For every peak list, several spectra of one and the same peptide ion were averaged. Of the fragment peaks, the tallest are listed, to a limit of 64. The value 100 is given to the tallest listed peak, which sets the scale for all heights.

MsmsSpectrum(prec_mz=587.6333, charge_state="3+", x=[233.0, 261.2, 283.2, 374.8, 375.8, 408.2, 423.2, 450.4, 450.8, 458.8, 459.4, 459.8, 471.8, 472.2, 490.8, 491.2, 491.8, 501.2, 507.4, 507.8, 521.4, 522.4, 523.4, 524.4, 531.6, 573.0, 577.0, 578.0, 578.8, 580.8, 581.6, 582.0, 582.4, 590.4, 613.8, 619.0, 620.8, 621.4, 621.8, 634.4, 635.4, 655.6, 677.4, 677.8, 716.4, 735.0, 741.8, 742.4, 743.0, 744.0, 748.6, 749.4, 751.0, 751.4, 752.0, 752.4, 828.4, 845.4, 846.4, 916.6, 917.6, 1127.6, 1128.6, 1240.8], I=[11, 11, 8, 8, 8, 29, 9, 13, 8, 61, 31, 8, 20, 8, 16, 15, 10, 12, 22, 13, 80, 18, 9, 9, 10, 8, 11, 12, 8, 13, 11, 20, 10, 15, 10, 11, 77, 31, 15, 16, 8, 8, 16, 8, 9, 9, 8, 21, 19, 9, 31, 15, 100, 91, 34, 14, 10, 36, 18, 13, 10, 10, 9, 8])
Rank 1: LFPENDEPANILNFK, firm, 99%
PTMs: none | Share of listed intensity explained: 54%
Assigned peaks: b2 (261.2); y6++ (374.8); y3 (408.2); b7++ (423.2); y8++ (458.8); b8++ (471.8); b9++ (507.4); y4 (521.4); y4 13C (522.4); y10++ (580.8); parent-H2O+++ (582.0); b11++ (620.8); y5 (634.4); y5 13C (635.4); b12++ (677.4); b6 (716.4); y13-H2O++ (741.8); y6 (748.6); y6 13C (749.4); y13++ (751.0); b7 (845.4); b7 13C (846.4); y8 (916.6); b10 (1127.6); b10 13C (1128.6); b11 (1240.8)

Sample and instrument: The sample was obtained from Danio rerio. The fragments were produced by CID. Expect fragment mass errors of up to 0.5 m/z.